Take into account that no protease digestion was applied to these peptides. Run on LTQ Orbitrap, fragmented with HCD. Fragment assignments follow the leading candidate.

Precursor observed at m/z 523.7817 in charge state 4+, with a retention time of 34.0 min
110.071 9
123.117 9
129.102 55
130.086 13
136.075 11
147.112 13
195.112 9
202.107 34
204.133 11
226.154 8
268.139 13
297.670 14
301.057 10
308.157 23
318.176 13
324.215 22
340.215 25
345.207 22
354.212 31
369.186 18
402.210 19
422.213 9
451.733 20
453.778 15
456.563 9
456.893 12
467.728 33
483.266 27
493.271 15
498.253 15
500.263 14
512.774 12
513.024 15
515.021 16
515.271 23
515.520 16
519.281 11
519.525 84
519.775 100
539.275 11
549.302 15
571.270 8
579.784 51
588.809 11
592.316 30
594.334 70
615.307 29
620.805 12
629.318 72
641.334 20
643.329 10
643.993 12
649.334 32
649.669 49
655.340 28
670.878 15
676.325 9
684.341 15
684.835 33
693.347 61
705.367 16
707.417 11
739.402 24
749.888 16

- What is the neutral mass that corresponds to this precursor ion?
  The calculation (m/z − 1.00728) × 4 returns 2091.098 Da.

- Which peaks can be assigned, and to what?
  147.112 (y1 +K) | 204.133 (y2 +G) | 318.176 (y3 +N) | 615.307 (y6 +PAE) | 308.157 (y6²⁺) | 498.253 (y9²⁺ +SRH) | 579.784 (y10²⁺ +Y) | 629.318 (y11²⁺ +V) | 693.347 (y12²⁺ +Q) | 749.888 (y13²⁺ +I) | 500.263 (y13³⁺) | 268.139 (b2 +[Gln->pyro-Glu]-QR) | 369.186 (b3 +T) | 594.334 (b5 +PK) | 297.670 (b5²⁺) | 707.417 (b6 +I) | 354.212 (b6²⁺) | 549.302 (b9²⁺ +QVY) | 670.878 (b11²⁺ +SR) | 739.402 (b12²⁺ +H) | 493.271 (b12³⁺) | 592.316 (b15³⁺ +PAE) | 649.334 (b17³⁺ +NG) | 129.102 (y1-H2O) | 130.086 (y1-NH3) | 571.270 (y10-NH3²⁺) | 620.805 (y11-NH3²⁺) | 684.341 (y12-H2O²⁺) | 684.835 (y12-NH3²⁺) | 345.207 (b6-H2O²⁺) | 519.281 (prec-H2O⁴⁺) | 519.525 (prec-NH3⁴⁺) | 226.154 (int(PK)) | 110.071 (immonium H) | 136.075 (immonium Y) | 519.775 (prec-NH3⁴⁺ 13C) | 649.669 (b17³⁺ 13C)

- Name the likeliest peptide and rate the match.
  [Gln->pyro-Glu]-QRTPKIQVYSRHPAENGK
ID confidence: confident, 99%

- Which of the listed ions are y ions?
  y1, y2, y3, y6, y9, y10, y11, y12 and y13.

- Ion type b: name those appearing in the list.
  b2, b3, b5, b6, b9, b11, b12, b15 and b17.